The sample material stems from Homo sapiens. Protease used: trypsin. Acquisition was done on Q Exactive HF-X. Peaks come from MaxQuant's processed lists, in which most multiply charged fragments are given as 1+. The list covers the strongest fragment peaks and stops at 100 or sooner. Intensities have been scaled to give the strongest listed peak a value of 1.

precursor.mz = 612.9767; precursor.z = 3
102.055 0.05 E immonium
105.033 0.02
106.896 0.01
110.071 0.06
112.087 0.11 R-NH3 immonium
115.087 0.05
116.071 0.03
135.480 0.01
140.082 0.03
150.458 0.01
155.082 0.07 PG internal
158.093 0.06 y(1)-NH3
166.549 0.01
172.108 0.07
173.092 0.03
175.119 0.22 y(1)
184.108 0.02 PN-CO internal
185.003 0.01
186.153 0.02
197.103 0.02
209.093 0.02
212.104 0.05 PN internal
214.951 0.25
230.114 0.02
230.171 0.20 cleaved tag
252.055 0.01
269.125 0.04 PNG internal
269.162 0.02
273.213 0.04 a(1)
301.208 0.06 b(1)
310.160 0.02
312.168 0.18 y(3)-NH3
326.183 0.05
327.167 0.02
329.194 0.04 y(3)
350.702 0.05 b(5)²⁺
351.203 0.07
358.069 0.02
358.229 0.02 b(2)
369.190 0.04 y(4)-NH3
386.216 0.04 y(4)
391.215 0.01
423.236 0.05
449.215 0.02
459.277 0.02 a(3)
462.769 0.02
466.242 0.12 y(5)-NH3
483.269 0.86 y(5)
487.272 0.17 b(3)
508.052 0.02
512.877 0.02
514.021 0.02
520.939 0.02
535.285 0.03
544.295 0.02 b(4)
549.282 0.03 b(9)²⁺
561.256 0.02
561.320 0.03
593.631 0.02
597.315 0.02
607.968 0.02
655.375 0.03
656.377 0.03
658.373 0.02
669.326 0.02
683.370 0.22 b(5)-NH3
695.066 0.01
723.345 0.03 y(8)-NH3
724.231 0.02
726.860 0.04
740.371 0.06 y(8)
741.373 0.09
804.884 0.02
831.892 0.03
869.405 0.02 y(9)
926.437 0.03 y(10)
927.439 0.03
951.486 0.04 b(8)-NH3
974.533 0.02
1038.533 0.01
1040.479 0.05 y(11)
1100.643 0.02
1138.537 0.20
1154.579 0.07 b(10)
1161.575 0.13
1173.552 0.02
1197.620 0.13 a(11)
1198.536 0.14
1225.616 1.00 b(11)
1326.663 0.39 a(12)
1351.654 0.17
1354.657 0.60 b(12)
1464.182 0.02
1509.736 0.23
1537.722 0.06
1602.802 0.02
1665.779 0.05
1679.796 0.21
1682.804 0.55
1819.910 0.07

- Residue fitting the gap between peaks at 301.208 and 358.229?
  The difference is 57.021, which corresponds to glycine (G), residue mass 57.021.

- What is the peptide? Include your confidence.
  1. [+229.1629]-AGEGRPNGEGAEPGPGR 99%

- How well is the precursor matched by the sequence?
  +0.3 ppm, based on a calculated m/z of 612.9765.

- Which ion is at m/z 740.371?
  The ion observed at m/z 740.371 is y(8). It represents the last 8 residues (GAEPGPGR), charge 1+.